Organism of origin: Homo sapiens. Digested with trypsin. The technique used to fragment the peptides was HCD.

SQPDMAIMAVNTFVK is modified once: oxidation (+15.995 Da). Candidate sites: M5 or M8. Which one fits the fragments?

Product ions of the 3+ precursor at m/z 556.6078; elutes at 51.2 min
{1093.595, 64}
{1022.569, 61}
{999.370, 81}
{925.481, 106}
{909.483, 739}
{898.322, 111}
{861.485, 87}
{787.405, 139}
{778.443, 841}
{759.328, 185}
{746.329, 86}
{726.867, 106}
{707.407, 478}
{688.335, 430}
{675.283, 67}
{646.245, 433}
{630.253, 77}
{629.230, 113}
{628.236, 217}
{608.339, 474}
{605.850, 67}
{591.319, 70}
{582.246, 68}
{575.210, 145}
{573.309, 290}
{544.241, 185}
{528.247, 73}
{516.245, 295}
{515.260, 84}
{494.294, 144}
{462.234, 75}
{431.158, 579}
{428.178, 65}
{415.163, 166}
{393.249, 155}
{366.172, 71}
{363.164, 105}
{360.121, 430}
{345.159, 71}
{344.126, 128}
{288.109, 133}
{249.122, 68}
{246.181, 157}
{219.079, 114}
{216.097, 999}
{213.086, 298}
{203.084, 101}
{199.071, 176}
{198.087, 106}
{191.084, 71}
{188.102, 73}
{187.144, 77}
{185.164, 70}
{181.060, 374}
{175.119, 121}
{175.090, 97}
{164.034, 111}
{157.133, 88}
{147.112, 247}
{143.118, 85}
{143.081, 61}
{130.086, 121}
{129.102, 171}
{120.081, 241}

With the modification at M5, the peptide reads SQPDM(ox)AIMAVNTFVK. Fits M5, not M8: b6 at 646.245, b7 at 759.328 and y8 at 909.483.

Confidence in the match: very high
Peak labels:
147.112 y1
246.181 y2
393.249 y3
494.294 y4
608.339 y5
707.407 y6
778.443 y7
909.483 y8
1022.569 y9
1093.595 y10
726.867 y13²⁺
216.097 b2
428.178 b4
575.210 b5
646.245 b6
759.328 b7
129.102 y1-H2O
130.086 y1-NH3
591.319 y5-NH3
198.087 b2-H2O
199.071 b2-NH3
582.246 b6-CH4SO
628.236 b6-H2O
188.102 a2
175.090 internal-MA-CO
191.084 internal-M(ox)A-CO
203.084 internal-MA
213.086 internal-PD
219.079 internal-M(ox)A
249.122 internal-TF
360.121 internal-PDM(ox)
363.164 internal-NTF
431.158 internal-PDM(ox)A
462.234 internal-VNTF
544.241 internal-PDM(ox)AI
675.283 internal-PDM(ox)AIM
120.081 imm(F)